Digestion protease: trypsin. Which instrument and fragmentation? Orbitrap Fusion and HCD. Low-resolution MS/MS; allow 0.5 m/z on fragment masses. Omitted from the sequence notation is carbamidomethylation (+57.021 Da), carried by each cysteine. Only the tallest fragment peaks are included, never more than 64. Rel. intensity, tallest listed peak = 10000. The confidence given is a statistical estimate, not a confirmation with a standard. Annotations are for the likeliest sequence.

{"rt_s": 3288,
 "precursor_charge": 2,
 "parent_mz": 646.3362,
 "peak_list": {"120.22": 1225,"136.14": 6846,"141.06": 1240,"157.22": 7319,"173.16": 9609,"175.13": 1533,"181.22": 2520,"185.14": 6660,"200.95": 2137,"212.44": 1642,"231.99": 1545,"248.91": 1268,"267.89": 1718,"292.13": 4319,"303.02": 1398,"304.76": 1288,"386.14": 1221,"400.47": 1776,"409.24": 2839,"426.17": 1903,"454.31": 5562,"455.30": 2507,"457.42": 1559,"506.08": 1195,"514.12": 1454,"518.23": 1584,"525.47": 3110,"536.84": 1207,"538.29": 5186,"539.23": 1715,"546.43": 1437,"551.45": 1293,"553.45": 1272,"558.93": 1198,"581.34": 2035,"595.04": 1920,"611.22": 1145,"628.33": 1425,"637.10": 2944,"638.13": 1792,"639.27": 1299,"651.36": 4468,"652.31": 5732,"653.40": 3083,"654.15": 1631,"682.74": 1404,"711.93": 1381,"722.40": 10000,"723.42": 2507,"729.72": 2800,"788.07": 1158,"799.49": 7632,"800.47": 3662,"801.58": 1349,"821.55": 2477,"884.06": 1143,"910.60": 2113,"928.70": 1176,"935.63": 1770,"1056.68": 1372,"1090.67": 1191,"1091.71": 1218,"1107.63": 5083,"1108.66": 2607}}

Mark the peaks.
722.40,y_6
157.22,a_2
136.14,Y immonium
185.14,b_2
454.31,b_5-NH3
538.29,y_4
1107.63,y_10
651.36,y_5
409.24,y_3
1108.66,y_10 M+1
723.42,y_6 M+1
821.55,y_7
935.63,y_8
539.23,y_4 M+1
175.13,y_1

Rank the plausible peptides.
ALGDNVALEYAR (almost certain, 99%)

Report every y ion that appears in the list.
y1, y3, y4, y5, y6, y7, y8 and y10.

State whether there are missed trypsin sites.
Zero.

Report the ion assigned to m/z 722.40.
At m/z 722.40: y_6, corresponding to the last 6 residues (ALEYAR), charge 1+.

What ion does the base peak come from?
m/z 722.40, ion y_6, the last 6 residues (ALEYAR), charge 1+.